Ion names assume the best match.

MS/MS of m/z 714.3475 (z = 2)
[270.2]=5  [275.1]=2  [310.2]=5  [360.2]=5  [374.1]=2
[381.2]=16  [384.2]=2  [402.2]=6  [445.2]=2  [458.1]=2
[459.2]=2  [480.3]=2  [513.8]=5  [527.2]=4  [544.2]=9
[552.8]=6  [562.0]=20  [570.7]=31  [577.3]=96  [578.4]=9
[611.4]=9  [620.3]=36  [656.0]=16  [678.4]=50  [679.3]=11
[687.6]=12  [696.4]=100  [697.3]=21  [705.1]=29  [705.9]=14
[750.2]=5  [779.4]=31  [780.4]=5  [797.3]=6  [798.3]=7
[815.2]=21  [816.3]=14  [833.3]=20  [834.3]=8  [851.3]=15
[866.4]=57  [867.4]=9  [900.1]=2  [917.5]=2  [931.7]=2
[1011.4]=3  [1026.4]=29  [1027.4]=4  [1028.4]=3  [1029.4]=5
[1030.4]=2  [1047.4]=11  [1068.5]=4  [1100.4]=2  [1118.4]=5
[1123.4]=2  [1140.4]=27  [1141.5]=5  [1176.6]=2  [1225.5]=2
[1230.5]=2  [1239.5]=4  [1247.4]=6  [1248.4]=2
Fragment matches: 270.2 is b3-H2O, 310.2 is y2, 374.1 is a4, 381.2 is y3, 384.2 is b4-H2O, 402.2 is b4, 480.3 is y4, 513.8 is y9++, 544.2 is b5-H2O, 562.0 is b5, 570.7 is y10++, 577.3 is y5, 578.4 is y5 isotope, 611.4 is y11-H2O++, 620.3 is y11++, 678.4 is y6, 679.3 is y6 isotope, 705.1 is p-H2O++, 750.2 is b7, 779.4 is y7, 780.4 is y7 isotope, 833.3 is b8-H2O, 851.3 is b8, 866.4 is y8, 867.4 is y8 isotope, 1026.4 is y9, 1027.4 is y9 isotope, 1029.4 is b10-H2O, 1047.4 is b10, 1100.4 is b11-H2O, 1118.4 is b11, 1123.4 is y10-NH3, 1140.4 is y10, 1141.5 is y10 isotope, 1230.5 is b12-NH3, 1239.5 is y11, 1247.4 is b12, 1248.4 is b12 isotope
Matches:
1) STVNC[Carbamidomethyl]STTPVAER[Label:13C(6)] (firm, 99%)
Modifications: carbamidomethylation on C5 and a heavy SILAC label on R13
Chemical formula: C50[13C]6H96N18O23S
Monoisotopic mass: 1426.6818 Da
Mass error: -0.9 ppm
Cleavages seen: 11 of 12
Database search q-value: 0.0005
Organism: Homo sapiens
Precursor neutral mass: 1426.680 Da
Residues the ladder does not order: S1-T2

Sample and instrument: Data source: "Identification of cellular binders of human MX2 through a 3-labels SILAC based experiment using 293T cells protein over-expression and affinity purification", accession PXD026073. Biological source: Homo sapiens. Conditions of this sample: strain: 293T; material: cell lysate; extract: streptavidin affinity purification. The protease used was trypsin. Run on LTQ Orbitrap Velos. Expect fragment mass errors of up to 0.5 m/z.